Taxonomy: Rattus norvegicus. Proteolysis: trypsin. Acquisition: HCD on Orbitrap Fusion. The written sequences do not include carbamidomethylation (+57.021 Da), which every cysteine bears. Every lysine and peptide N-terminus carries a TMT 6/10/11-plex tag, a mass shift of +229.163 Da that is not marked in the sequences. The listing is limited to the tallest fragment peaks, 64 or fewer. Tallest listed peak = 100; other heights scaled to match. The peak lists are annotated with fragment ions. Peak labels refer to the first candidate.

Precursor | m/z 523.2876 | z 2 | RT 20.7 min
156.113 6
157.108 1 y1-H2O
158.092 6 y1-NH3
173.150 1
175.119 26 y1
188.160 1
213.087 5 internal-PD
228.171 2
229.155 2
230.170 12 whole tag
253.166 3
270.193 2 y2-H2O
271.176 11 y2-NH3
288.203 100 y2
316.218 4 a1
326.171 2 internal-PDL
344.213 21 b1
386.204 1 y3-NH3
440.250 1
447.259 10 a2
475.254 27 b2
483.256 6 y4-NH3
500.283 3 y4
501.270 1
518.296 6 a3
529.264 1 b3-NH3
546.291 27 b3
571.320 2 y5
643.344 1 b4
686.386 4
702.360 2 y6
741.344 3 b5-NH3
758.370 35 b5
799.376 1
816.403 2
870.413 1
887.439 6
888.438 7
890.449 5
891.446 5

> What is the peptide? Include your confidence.
NMAPDLR
Confidence: confident

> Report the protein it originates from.
Alpha-adducin (Add1, Q63028), residues 40 to 46.

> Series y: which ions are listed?
y1, y2, y4, y5 and y6.

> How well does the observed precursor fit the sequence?
The calculated value is m/z 523.2867, and the resulting error is +1.7 ppm.